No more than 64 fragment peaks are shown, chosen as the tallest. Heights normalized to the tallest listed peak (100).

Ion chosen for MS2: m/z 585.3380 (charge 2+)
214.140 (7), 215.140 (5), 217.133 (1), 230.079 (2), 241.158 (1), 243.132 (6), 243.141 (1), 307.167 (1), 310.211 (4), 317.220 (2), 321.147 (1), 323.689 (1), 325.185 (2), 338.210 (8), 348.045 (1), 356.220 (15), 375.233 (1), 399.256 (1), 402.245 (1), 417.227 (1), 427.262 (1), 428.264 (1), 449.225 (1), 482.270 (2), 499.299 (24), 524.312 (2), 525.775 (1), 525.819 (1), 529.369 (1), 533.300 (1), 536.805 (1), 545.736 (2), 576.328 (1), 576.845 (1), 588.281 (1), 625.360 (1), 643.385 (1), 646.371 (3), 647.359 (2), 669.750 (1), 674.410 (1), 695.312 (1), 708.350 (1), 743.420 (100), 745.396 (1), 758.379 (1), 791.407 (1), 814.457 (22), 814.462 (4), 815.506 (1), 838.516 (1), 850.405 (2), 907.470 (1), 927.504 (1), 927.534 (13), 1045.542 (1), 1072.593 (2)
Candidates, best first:
1. ELLAPFPGAVR, probability 0.99
PTMs: none
Elemental formula: C55H88N14O14
Calculated monoisotopic mass: 1168.6604 Da
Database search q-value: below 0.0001
From protein: Putative binding protein BruAb2_0648 (BruAb2_0648, Q577X5)
Residues: 394-404
Organism: Brucella abortus
Peak identities: y7 at 743.420, y5 at 499.299, y8 at 814.457, b3 at 356.220, y9 at 927.534, b3-H2O at 338.210, b2 at 243.132, a2 at 215.140, y6 at 646.371, b5 at 524.312, y5-NH3 at 482.270, int(PGAV) at 325.185, y4 at 402.245, parent-H2O(2+) at 576.328, y6(2+) at 323.689, b4 at 427.262

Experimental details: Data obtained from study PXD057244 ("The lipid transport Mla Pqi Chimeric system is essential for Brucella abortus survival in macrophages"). Taxon: Brucella abortus. The sample: material: cell lysate; extract: Strep-tag affinity pull-down of MpcA (MagStrep XT beads). Proteins were proteolysed with trypsin. The measurements were made on timsTOF Pro.